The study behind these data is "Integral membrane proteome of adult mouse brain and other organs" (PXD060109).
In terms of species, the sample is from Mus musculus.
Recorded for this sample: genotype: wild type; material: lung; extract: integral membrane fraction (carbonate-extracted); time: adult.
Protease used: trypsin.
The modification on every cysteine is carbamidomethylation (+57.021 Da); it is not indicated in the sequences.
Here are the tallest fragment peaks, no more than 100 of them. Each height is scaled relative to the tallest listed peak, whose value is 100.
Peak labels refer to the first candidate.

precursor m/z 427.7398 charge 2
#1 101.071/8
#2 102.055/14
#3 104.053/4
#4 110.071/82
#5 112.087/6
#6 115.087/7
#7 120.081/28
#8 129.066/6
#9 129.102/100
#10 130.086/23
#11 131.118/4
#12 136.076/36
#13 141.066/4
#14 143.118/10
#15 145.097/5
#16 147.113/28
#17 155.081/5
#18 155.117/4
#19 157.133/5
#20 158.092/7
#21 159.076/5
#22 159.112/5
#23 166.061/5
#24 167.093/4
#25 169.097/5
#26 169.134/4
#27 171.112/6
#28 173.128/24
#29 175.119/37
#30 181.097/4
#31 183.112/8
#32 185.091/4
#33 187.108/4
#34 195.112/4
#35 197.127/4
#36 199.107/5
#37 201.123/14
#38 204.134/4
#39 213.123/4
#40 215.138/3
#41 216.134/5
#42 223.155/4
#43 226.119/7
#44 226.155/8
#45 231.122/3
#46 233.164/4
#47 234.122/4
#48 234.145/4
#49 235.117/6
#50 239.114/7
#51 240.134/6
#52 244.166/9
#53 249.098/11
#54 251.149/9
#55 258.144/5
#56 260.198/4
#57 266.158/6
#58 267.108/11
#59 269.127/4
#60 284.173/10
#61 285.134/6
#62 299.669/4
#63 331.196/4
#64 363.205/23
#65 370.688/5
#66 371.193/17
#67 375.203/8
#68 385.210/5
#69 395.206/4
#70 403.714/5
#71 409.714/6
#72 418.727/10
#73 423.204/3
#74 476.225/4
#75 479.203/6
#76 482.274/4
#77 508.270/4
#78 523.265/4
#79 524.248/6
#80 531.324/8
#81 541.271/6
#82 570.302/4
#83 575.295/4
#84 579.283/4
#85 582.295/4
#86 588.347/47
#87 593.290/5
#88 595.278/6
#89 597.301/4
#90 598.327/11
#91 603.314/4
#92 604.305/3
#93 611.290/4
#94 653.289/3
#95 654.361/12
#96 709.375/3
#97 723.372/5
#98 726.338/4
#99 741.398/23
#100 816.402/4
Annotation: y1 (147.11), y2 (284.17), y4 (541.27), y5 (654.36), y6 (741.40), y6^2 (371.19), b2 (201.12), y1-18 (129.10), y1-17 (130.09), y3-18 (395.21), y4-18 (523.27), y4-17 (524.25), y6-18 (723.37), b2-18 (183.11), a2 (173.13), prec-18^2 (418.73), imm(Q) (101.07), imm(E) (102.06), imm(H) (110.07)
Peptide: LSLQEHK (probable, 95%)
Monoisotopic mass: 853.4658 Da; Mass error: -0.8 ppm; Bonds covered: 5 of 6; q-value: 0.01; Protein match: Mitochondrial ubiquitin ligase activator of NFKB 1 (Mul1, Q8VCM5); Position in protein: 94-100; Taxon: Mus musculus; Observed mass: 853.465 Da; Residues whose order the peaks leave open: Q4-E5